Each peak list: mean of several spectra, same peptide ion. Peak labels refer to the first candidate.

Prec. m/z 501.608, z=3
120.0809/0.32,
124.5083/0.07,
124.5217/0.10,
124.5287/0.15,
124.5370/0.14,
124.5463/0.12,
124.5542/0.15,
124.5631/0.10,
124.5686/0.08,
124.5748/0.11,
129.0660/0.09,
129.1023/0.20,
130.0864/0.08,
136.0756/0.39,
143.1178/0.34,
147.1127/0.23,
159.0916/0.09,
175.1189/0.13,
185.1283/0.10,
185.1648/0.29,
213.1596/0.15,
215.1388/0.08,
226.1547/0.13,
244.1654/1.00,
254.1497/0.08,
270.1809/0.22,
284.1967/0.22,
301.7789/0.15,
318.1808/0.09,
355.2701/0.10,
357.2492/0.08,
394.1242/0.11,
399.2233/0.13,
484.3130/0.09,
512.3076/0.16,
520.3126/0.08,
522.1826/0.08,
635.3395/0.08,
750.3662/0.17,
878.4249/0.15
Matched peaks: 147.1127: y1, 244.1654: y2, 357.2492: y3, 520.3126: y4, 635.3395: y5, 750.3662: y6, 878.4249: y8, 213.1596: b2, 270.1809: b3, 512.3076: b5, 129.1023: y1-H2O, 130.0864: y1-NH3, 226.1547: y2-H2O, 185.1648: a2, 484.3130: a5, 129.0660: int GA, 284.1967: int LGL, 394.1242: int DDY, 136.0756: immonium Y
Possible identities:
- VLGLELGADDYLPK - 45%
- IVGLEIGADDYIPK - 45%
The evidence is split between these peptides.

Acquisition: Taxonomy: Escherichia coli. The peptide ions were fragmented by HCD.